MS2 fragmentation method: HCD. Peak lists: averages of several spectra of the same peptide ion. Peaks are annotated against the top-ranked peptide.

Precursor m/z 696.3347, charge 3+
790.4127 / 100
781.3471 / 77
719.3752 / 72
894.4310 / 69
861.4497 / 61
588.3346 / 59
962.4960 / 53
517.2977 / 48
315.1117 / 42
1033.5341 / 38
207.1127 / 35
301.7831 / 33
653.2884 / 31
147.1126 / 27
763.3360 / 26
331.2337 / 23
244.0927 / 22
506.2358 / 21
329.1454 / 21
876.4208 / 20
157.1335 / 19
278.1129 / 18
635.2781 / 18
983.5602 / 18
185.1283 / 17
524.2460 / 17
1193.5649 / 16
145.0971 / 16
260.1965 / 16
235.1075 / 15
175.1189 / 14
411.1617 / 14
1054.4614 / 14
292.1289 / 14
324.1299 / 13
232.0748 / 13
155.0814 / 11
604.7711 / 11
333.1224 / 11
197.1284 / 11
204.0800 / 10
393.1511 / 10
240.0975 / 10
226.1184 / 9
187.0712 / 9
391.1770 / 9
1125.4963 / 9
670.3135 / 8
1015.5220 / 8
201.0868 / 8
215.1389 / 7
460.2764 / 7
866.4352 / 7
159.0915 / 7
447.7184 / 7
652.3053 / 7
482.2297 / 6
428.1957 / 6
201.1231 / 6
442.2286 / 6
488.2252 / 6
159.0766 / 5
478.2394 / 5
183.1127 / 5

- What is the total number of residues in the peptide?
  20 residues.

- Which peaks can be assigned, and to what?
  y1 147.1126, y2 260.1965, y3 331.2337, y4 460.2764, y5 517.2977, y6 588.3346, y7 719.3752, y8 790.4127, y9 861.4497, y10 962.4960, y11 1033.5341, y12 1193.5649, b2 187.0712, b3 324.1299, b4 411.1617, b5 524.2460, b6 653.2884, b7 781.3471, b7++ 391.1770, b8 894.4310, b8++ 447.7184, b9 1054.4614, b10 1125.4963, y11-H2O 1015.5220, b4-H2O 393.1511, b5-H2O 506.2358, b6-H2O 635.2781, b7-H2O 763.3360, b8-H2O 876.4208, b11-H2O++ 604.7711, a2 159.0766, a8 866.4352, internal-AI-CO 157.1335, internal-SI-H2O 183.1127, internal-AI 185.1283, internal-EA 201.0868, internal-SI 201.1231, internal-C[Carbamidomethyl]A-CO 204.0800, internal-C[Carbamidomethyl]A 232.0748, internal-C[Carbamidomethyl]AT-H2O 315.1117, internal-AGEA 329.1454, internal-C[Carbamidomethyl]AT 333.1224

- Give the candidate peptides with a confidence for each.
  EGHSIEQLC[Carbamidomethyl]ATAAMAGEAIK
Reliability: very high

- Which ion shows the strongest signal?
  The signal at m/z 790.4127 is annotated y8: the last 8 residues (AMAGEAIK), charge 1+.

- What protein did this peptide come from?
  HTH-type transcriptional repressor BdcR (bdcR, P39334), residues 173 to 192.